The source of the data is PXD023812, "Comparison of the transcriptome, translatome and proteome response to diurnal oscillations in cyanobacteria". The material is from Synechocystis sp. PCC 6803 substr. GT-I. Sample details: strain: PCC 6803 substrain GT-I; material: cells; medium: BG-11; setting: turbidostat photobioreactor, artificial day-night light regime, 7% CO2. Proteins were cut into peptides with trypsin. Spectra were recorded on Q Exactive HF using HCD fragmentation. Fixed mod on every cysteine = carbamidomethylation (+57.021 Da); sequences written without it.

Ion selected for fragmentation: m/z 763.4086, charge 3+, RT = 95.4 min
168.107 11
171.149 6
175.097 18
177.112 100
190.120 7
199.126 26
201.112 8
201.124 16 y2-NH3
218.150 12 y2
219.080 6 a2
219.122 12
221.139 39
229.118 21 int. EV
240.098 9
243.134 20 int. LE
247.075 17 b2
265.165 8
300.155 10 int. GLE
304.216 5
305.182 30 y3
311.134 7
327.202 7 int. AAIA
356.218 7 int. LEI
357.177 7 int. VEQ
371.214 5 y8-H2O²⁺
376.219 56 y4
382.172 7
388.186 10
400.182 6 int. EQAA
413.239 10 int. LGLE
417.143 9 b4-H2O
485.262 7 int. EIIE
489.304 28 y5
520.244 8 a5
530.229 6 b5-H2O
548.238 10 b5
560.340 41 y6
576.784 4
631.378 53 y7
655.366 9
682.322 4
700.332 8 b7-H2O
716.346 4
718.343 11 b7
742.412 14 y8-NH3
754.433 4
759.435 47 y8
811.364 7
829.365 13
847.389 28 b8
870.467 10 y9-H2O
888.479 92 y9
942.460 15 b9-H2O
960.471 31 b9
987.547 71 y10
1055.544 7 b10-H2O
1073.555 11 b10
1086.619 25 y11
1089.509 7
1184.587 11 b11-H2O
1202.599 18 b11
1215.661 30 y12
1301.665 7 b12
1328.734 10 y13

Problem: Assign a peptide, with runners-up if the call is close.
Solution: MDSTLGLEIIEVVEQAAIASAK 0.99

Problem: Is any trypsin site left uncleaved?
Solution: No, none.

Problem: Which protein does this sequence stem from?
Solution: D-fructose 1,6-bisphosphatase class 2/sedoheptulose 1,7-bisphosphatase (slr2094, P73922), residues 1 to 22.

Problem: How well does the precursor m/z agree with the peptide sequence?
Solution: Referenced to the computed m/z of 763.4066, the error is +2.6 ppm.